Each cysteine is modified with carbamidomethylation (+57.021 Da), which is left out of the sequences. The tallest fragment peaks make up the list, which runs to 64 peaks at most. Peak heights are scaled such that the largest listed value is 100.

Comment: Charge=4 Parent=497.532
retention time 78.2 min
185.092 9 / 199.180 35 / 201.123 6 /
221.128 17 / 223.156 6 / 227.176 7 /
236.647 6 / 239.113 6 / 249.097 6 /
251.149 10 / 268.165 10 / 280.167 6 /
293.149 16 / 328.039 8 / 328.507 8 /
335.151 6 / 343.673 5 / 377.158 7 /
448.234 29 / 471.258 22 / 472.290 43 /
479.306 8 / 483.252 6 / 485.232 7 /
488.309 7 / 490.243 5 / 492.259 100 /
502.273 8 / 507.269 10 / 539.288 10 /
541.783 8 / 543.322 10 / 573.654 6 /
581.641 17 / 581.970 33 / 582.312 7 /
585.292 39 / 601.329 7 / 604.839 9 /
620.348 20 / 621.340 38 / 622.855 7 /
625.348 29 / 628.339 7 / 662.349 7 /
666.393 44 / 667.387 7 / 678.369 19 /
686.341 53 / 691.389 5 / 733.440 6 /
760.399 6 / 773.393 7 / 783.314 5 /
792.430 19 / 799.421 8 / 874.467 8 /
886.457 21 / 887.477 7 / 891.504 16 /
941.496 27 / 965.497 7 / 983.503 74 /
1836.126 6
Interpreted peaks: y2 = 335.151, y3 = 448.234, y4 = 585.292, y4++ = 293.149, y5 = 686.341, y5++ = 343.673, y6 = 799.421, y7 = 886.457, y8 = 983.503, y8++ = 492.259, y8+++ = 328.507, y9++ = 541.783, y13+++ = 502.273, y16+++ = 625.348, b2 = 227.176, b5 = 620.348, b6 = 733.440, y8-H2O = 965.497, y8-H2O++ = 483.252, a2 = 199.180, int. PS = 185.092, int. TV = 201.123, int. HI-CO = 223.156, int. TH = 239.113, int. HI = 251.149, int. LQQH = 507.269
Match: ILQQHIATVPSLTHLCR (99%)
Monoisotopic mass: 1986.0833 Da | Explained intensity: 52% | Protein match: Ankyrin repeat and SOCS box protein 3 (ASB3, Q9Y575) | Position in protein: 451-467 | Precursor neutral mass: 1986.099 Da

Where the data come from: The sample was obtained from Homo sapiens. Recorded for this sample: run type: fraction series; material: cell lysate tryptic digest; method: 2D SCX-RP UHPLC-MS/MS, long gradients; fraction: SCX 500 mM salt step. Spectra were acquired by HCD fragmentation.